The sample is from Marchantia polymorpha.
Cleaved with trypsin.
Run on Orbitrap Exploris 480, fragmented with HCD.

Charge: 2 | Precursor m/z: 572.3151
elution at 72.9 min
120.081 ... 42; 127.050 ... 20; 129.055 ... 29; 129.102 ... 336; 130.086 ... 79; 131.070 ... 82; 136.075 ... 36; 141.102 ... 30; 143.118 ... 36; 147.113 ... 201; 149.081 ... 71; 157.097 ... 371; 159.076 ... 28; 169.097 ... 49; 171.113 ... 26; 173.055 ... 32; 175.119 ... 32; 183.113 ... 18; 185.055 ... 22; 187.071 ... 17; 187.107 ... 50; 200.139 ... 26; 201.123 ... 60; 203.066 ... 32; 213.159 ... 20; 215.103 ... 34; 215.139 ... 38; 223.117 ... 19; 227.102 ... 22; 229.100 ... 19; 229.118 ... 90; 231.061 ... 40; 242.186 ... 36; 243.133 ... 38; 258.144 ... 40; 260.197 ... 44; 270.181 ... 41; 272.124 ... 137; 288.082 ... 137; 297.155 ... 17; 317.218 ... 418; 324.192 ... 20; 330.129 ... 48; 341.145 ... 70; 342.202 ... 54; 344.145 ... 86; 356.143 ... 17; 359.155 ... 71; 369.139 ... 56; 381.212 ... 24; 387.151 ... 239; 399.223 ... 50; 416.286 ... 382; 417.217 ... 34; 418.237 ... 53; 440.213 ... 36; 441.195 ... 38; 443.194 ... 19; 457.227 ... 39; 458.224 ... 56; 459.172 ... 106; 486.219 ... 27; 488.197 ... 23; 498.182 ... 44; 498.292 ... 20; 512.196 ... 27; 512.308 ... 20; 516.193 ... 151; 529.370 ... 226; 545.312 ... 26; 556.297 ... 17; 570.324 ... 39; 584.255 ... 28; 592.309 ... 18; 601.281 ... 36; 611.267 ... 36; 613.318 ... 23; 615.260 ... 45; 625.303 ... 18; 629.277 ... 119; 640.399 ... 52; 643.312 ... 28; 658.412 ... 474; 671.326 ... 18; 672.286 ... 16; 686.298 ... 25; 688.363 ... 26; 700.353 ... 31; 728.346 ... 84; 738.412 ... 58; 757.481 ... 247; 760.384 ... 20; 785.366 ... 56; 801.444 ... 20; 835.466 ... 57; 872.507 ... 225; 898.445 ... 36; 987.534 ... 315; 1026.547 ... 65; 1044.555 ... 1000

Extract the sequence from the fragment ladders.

In neutral form, the 2+ precursor at m/z 572.3151 has a mass of 1142.616 Da.

y series (read from the C-terminus; start 19.018, water plus a proton):
y1 147.113: +128.095 = K
y2 260.197: +113.084 = L/I
y3 317.218: +57.021 = G
y4 416.286: +99.068 = V
y5 529.370: +113.084 = L/I
y6 658.412: +129.042 = E
y7 757.481: +99.069 = V
y8 872.507: +115.026 = D
y9 987.534: +115.027 = D
y10 1044.555: +57.021 = G
Final y -> MH+: 99.07 = V

b series (read from the N-terminus; start 1.007, a proton):
b? 157.097: +156.090 = a gap, perhaps R, or G + V
b? 272.124: +115.027 = D
b? 387.151: +115.027 = D
b? 486.219: +99.068 = V
b? 615.260: +129.041 = E
b? 728.346: +113.086 = L/I

Peptide matched to the spectrum: VGDDVEIVGLK, computed mass 1142.618 Da. Note that the steps do not separate L from I.

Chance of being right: 99%
Annotation:
a2 129.102
y1-17 130.086
GL-28 internal 143.118
y1 147.113
b2 157.097
GL internal 171.113
GD internal 173.055
DV-28 internal 187.107
VE-28 internal 201.123
DD-28 internal 203.066
IV internal 213.159
DV internal 215.103
EI-28 internal 215.139
VE internal 229.118
DD internal 231.061
y2-18 242.186
EI internal 243.133
y2 260.197
IVG internal 270.181
b3 272.124
GDD internal 288.082
y3 317.218
VEI-18 internal 324.192
DDV internal 330.129
VEI internal 342.202
DVE internal 344.145
a4 359.155
b4-18 369.139
b4 387.151
EIVG internal 399.223
y4 416.286
DVEI internal 457.227
a5 458.224
DDVE internal 459.172
b5 486.219
y5 529.370
b6 615.260
y6-18 640.399
y6 658.412
a7 700.353
b7 728.346
y7 757.481
y8 872.507
y9 987.534
y10-18 1026.547
y10 1044.555